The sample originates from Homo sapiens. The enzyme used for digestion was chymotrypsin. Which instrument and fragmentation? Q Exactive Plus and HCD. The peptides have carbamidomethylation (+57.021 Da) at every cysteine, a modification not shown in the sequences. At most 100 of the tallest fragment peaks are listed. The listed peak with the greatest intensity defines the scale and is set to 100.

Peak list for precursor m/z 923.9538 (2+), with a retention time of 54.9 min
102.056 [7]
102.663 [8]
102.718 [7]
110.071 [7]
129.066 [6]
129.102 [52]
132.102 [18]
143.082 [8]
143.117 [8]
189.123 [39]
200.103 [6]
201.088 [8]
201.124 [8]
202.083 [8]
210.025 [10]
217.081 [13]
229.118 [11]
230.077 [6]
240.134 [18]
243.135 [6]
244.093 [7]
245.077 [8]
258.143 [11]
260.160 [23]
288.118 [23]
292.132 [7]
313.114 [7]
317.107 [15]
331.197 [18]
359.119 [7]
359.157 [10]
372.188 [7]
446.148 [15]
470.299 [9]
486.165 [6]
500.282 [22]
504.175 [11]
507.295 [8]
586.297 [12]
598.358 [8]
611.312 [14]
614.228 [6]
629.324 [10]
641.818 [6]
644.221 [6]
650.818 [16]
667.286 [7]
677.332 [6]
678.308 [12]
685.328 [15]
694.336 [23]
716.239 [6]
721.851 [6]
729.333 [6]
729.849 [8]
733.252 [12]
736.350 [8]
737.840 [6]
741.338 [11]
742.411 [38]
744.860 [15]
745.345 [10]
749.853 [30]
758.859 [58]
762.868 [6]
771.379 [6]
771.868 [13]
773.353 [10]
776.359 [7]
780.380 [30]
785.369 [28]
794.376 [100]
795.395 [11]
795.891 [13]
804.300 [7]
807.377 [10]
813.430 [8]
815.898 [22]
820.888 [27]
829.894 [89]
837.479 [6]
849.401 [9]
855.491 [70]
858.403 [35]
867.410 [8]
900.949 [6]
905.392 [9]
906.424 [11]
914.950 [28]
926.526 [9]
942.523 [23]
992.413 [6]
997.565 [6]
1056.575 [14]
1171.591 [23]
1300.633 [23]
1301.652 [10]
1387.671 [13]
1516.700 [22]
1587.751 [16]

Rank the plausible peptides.
KEGGKELLSNDESEAAGL
Match probability: 99%

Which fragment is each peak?
102.06 Imm-E, 129.07 int. AG, 132.10 y1, 143.08 int. AA, 189.12 y2, 200.10 int. AAG, 201.09 int. EA, 201.12 int. LS, 202.08 int. SN, 217.08 int. ES, 230.08 int. ND, 240.13 b2-H2O, 243.14 int. EL, 244.09 int. EGG, 245.08 int. DE, 258.14 b2, 260.16 y3, 288.12 int. SEA, 317.11 int. SND, 331.20 y4, 359.12 int. NDE, 359.16 int. SEAA, 372.19 b4, 446.15 int. SNDE, 500.28 b5, 586.30 b11++, 611.31 b6-H2O, 629.32 b6, 641.82 b12-H2O++, 650.82 b12++, 685.33 b13-H2O++, 694.34 b13++, 729.85 y14-NH3++, 742.41 b7, 749.85 b14-H2O++, 758.86 b14++, 785.37 b15-H2O++, 794.38 b15++, 820.89 b16-H2O++, 829.89 b16++, 837.48 b8-H2O, 849.40 b17-H2O++, 855.49 b8, 858.40 b17++, 914.95 prec-H2O++, 942.52 b9, 992.41 y10, 1056.58 b10, 1171.59 b11, 1300.63 b12, 1387.67 b13, 1516.70 b14, 1587.75 b15

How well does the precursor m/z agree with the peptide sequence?
The error is -1.4 ppm relative to the theoretical m/z of 923.9551.

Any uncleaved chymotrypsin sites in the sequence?
2 left uncut: after L7 and L8.

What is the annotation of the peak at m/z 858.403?
The ion at m/z 858.403 is b17++, corresponding to the first 17 residues (KEGGKELLSNDESEAAG), charge 2+.